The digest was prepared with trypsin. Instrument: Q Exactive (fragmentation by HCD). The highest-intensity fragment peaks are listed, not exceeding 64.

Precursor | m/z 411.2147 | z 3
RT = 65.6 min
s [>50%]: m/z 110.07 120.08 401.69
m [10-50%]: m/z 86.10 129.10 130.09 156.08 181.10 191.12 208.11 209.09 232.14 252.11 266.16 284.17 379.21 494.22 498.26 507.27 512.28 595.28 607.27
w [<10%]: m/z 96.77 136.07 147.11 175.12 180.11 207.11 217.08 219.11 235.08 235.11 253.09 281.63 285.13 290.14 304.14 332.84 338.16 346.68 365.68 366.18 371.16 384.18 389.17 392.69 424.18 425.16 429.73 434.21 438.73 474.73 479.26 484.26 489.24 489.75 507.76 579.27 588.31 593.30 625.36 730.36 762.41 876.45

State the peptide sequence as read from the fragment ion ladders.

A neutral mass of 1230.622 Da follows from the precursor at m/z 411.2147 with charge 3+.

Starting from water plus a proton (19.018), the y series reads from the C-terminus:
y1 147.11: +128.09 = K
y2 284.17: +137.06 = H
y4 512.28: +228.11 = a gap (could be D + L/I, or E + V, or M + P, in either order)
y5 625.36: +113.08 = L/I
y6 762.41: +137.05 = H
y7 876.45: +114.04 = N
Difference between MH+ and the last y ion: 355.18 = a gap of unknown composition

b-ion ladder, read starting at the N-terminus, from a single proton (1.007):
b2 219.11: +218.10 = a gap (could be A + F, in either order)
b? 607.27: +388.16 = a gap of unknown composition

Joining the ladders at b 219.11 and y 876.45: 137.08 = H

Result: <218.10>HNHL<228.11>HK, incomplete where a mass is shown. Read L as L or I.

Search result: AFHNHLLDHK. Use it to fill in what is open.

218.10: AF, 218.106 by calculation
228.11: LD, 228.111 by calculation
Total: 1230.626 Da calculated, 1230.622 Da from the precursor.

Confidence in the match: 99%
Peak annotations:
* 86.10 = Imm-L/I
* 110.07 = Imm-H
* 120.08 = Imm-F
* 129.10 = y1-H2O
* 130.09 = y1-NH3
* 147.11 = y1
* 191.12 = a2
* 219.11 = b2
* 266.16 = y2-H2O
* 284.17 = y2
* 304.14 = b5²⁺
* 338.16 = b3-H2O
* 366.18 = int(LDH)
* 389.17 = int(HNH)
* 429.73 = y7-H2O²⁺
* 438.73 = y7²⁺
* 474.73 = b8²⁺
* 479.26 = int(HLLD)
* 498.26 = y8-H2O²⁺
* 507.27 = y8²⁺
* 512.28 = y4
* 579.27 = a5
* 607.27 = b5
* 625.36 = y5
* 762.41 = y6
* 876.45 = y7